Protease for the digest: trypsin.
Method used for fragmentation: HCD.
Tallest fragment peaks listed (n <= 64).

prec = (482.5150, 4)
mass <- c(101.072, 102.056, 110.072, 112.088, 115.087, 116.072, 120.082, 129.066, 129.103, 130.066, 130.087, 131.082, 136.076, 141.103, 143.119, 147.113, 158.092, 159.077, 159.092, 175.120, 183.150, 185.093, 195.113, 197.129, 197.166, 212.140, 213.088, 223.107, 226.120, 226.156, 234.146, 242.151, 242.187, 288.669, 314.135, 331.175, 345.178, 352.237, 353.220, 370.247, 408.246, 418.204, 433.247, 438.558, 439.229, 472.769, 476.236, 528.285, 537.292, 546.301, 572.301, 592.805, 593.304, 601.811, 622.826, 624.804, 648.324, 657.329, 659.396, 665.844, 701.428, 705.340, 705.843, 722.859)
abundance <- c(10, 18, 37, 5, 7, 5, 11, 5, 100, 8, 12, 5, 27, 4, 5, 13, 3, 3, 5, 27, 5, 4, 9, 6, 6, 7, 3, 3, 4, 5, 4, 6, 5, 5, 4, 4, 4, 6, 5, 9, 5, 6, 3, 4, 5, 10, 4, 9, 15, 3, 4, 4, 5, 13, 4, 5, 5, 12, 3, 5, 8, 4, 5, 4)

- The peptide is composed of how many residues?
  15 residues long.

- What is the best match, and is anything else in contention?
  KIQINQEEERLKNER (99%)

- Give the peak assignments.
  101.072: imm Q, 102.056: imm E, 112.088: imm R-NH3, 158.092: y1-NH3, 175.120: y1, 242.187: b2, 352.237: b3-H2O, 353.220: b3-NH3, 370.247: b3, 408.246: y6²⁺, 418.204: y3, 472.769: y7²⁺, 528.285: y4-H2O, 537.292: y8²⁺, 546.301: y4, 592.805: y9-H2O²⁺, 593.304: y9-NH3²⁺, 601.811: y9²⁺, 657.329: y10-NH3²⁺, 665.844: y10²⁺, 722.859: y11²⁺

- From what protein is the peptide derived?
  RNA-binding protein 34 (RBM34, P42696), residues 171 to 185.

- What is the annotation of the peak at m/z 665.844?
  m/z 665.844 is due to y10²⁺, that is, the last 10 residues (QEEERLKNER), charge 2+.

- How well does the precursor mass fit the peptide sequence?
  The theoretical m/z is 482.5143, which gives an error of +1.4 ppm.